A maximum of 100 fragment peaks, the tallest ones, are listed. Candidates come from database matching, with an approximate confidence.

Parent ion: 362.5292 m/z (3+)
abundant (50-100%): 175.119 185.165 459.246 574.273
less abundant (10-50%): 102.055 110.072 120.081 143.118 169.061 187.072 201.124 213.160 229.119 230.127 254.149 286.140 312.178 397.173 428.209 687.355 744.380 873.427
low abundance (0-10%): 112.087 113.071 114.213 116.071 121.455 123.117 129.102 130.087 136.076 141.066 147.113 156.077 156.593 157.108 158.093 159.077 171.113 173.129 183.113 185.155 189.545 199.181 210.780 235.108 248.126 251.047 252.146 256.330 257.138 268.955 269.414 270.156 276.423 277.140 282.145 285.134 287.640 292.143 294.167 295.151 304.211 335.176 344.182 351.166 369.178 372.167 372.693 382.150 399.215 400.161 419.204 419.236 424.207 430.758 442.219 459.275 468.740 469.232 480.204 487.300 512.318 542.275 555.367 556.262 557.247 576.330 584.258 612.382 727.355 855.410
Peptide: LVEGLDFHR
Confidence: firm
Molecular formula: C49H76N14O14
Monoisotopic mass: 1084.5665 Da
Explained intensity: 82%
Bonds covered: 7 of 8
Protein's organism: Homo sapiens
Measured neutral mass: 1084.566 Da
Termini: one end was not made by the enzyme
Fragment matches: [(175.12, "y1"), (312.18, "y2"), (156.59, "y2^2"), (459.25, "y3"), (230.13, "y3^2"), (574.27, "y4"), (287.64, "y4^2"), (687.36, "y5"), (344.18, "y5^2"), (744.38, "y6"), (372.69, "y6^2"), (873.43, "y7"), (213.16, "b2"), (157.11, "y1-H2O"), (158.09, "y1-NH3"), (294.17, "y2-H2O"), (295.15, "y2-NH3"), (442.22, "y3-NH3"), (556.26, "y4-H2O"), (557.25, "y4-NH3"), (335.18, "y5-H2O^2"), (727.36, "y6-NH3"), (855.41, "y7-H2O"), (428.21, "y7-H2O^2"), (185.17, "a2"), (143.12, "internal-GL-CO"), (159.08, "internal-EG-CO"), (169.06, "internal-EG-H2O"), (171.11, "internal-GL"), (187.07, "internal-EG"), (201.12, "internal-VE-CO"), (229.12, "internal-VE"), (257.14, "internal-FH-CO"), (285.13, "internal-FH"), (286.14, "internal-VEG"), (400.16, "internal-DFH"), (102.06, "Imm-E"), (110.07, "Imm-H"), (112.09, "Imm-R-NH3"), (120.08, "Imm-F")]

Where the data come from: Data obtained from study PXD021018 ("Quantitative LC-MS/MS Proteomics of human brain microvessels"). The origin of the sample is Homo sapiens. Label-free quantitative proteomics of microvessels isolated from human brain samples to measure drug-metabolizing enzymes, transporters and other proteins for use in physiologically based pharmacokinetic models. The samples are individual donor brains. Proteins were subjected to digestion with trypsin. Precursors were fragmented using HCD; instrument: Q Exactive HF.